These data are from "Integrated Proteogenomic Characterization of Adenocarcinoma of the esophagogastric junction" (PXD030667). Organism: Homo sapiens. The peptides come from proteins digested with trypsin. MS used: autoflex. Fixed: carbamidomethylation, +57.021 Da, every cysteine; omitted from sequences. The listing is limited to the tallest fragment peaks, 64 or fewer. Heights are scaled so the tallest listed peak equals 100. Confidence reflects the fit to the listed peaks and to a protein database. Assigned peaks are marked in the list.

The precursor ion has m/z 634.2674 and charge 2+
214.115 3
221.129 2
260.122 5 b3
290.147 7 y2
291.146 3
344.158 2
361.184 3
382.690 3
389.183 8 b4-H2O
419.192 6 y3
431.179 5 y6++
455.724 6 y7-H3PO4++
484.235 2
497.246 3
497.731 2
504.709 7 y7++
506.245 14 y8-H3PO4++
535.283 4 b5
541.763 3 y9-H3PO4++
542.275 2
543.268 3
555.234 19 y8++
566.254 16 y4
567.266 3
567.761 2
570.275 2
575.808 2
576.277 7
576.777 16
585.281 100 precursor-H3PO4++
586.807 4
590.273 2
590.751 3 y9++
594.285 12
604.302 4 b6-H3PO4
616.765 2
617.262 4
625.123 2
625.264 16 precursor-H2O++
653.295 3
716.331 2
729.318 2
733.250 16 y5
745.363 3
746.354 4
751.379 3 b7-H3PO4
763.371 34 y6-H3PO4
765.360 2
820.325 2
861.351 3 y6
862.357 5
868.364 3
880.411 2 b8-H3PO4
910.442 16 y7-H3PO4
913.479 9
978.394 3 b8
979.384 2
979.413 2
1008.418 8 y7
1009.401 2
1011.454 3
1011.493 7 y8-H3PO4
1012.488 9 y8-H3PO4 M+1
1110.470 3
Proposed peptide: SATFKS[Phospho]FEDR [firm]
Modified residues: phosphorylation on S6 | Theoretical neutral mass: 1266.5282 Da | Matched intensity: 71% | Cleavages seen: 8 of 9 | Source protein: Tumor protein D54 (TPD52L2, O43399) | Location: 161-170 | Taxon: Homo sapiens | Termini: one end was not made by the enzyme | Order not fixed by the main ion series: D9-R10